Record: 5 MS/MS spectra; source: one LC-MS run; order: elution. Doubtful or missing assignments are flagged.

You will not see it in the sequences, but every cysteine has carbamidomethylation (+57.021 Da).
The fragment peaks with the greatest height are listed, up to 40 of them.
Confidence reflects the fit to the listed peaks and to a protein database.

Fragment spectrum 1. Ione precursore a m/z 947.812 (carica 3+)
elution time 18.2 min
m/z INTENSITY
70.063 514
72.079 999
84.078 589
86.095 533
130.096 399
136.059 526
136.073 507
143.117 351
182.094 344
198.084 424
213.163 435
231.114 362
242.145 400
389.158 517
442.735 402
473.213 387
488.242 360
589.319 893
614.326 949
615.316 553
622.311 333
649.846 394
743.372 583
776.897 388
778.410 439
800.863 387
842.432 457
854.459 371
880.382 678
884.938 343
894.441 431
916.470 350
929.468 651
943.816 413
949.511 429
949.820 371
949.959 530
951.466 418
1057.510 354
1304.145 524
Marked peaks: 614.33 -> y5 | 743.37 -> y6 | 842.43 -> y7 | 929.47 -> y8 | 1057.51 -> y9 | 589.32 -> b5 | 776.90 -> b15-H2O++ | 70.06 -> P immonium | 72.08 -> V immonium | 86.10 -> L/I immonium
Assignment: DRAVFPQN[Deamidated]GLVVSSVDVQSVEPVDQR, doubtful, 35% or DRAVFPQNGLVVSSVDVQSVEPVDQR picked at isotope +1, doubtful, 15% or DRAVFPQ[Deamidated]NGLVVSSVDVQSVEPVDQR, doubtful, 5%

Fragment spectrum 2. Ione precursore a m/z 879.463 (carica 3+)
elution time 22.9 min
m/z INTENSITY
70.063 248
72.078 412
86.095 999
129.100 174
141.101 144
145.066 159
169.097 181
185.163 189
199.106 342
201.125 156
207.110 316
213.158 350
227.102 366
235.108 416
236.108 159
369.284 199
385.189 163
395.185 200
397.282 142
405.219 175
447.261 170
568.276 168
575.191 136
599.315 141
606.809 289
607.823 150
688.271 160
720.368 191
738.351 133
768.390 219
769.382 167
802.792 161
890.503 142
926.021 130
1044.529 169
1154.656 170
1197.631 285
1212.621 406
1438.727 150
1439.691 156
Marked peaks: 568.28 -> y4 | 768.39 -> y6 | 1044.53 -> y8 | 1212.62 -> y10 | 606.81 -> y10++ | 1438.73 -> y12 | 213.16 -> b2 | 397.28 -> b4 | 1197.63 -> b11 | 185.16 -> a2 | 369.28 -> a4 | 70.06 -> P immonium | 86.10 -> L/I immonium
Assignment: LVALLDCGQNLPEPAYLSLYETR picked at isotope +1, fairly confident, 90%
Mods: only the fixed ones
Cleavages seen: 7 of 22

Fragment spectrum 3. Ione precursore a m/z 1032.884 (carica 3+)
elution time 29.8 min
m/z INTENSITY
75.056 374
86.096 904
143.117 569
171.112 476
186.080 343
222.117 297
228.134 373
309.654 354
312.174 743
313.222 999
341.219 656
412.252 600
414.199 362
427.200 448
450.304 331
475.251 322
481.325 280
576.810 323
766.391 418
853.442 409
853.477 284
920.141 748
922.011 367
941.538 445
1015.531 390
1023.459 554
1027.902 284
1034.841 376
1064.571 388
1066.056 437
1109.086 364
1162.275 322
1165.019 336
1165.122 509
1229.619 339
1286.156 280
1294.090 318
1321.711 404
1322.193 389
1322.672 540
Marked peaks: 312.17 -> y2 | 427.20 -> y3 | 1321.71 -> y12 | 1064.57 -> y20++ | 1286.16 -> y24++ | 171.11 -> b2 | 228.13 -> b3 | 341.22 -> b4 | 475.25 -> y8-H2O++ | 143.12 -> a2 | 313.22 -> a4 | 412.25 -> int ILAN | 86.10 -> L/I immonium
Assignment: IGGILANELSVDEAALHAAVIAINEAIDHR picked at isotope +1, doubtful, 35% or IGGILANELSVDEAALHAAVIAIN[Deamidated]EAIDHR, doubtful, 10%

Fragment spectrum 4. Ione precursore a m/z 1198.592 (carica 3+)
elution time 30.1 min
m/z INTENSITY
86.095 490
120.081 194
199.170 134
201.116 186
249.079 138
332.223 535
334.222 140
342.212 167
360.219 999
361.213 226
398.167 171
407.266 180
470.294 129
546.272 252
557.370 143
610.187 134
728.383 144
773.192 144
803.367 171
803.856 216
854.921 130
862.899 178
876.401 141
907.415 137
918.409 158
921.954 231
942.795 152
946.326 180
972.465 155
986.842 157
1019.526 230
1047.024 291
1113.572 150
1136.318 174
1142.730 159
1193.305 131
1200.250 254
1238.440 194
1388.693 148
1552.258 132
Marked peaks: 407.27 -> y3 | 1388.69 -> y13 | 470.29 -> b4 | 972.47 -> b9 | 803.37 -> b14++ | 1047.02 -> b18++ | 728.38 -> y6-H2O | 86.10 -> L/I immonium | 120.08 -> F immonium
Assignment: KLDLDSDGQLDFQ[Deamidated]EFLNLIGGLAIACHDSFIK, doubtful, 25% or KLDLDSDGQLDFQEFLNLIGGLAIACHDSFIK picked at isotope +1, doubtful, 20% or KLDLDSDGQLDFQEFLN[Deamidated]LIGGLAIACHDSFIK, doubtful, 10%

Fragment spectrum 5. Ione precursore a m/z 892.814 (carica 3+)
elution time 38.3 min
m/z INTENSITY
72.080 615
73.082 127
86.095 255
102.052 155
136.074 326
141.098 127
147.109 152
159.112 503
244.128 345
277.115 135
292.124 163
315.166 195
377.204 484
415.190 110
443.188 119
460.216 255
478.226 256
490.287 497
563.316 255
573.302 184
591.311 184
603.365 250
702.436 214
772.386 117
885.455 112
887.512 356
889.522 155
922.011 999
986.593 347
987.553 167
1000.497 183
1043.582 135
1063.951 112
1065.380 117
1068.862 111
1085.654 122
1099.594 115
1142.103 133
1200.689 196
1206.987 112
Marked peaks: 377.20 -> y3 | 490.29 -> y4 | 603.37 -> y5 | 702.44 -> y6 | 887.51 -> y8 | 986.59 -> y9 | 1085.65 -> y10 | 1200.69 -> y11 | 244.13 -> b3 | 315.17 -> b4 | 478.23 -> b5 | 591.31 -> b6 | 460.22 -> b5-H2O | 573.30 -> b6-H2O | 159.11 -> a2 | 563.32 -> a6 | 72.08 -> V immonium | 86.10 -> L/I immonium | 136.07 -> Y immonium
Assignment: SVGAYLPAVFEEVLDVVNAVILTEK picked at isotope +1, tentative, 50%

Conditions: organism=Sus scrofa domesticus. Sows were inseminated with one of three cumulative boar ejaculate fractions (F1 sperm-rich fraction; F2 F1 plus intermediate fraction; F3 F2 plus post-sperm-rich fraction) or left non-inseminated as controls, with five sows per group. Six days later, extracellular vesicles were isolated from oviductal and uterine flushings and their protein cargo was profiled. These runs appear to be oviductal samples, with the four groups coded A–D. Conditions of this sample: strain: Large White x Landrace crossbred sows; time: day 6 after onset of estrus or insemination; method: Agilent 6550 Q-TOF, reversed-phase C18, positive ESI, auto MS/MS. The sample was digested using trypsin. Method used for fragmentation: CID.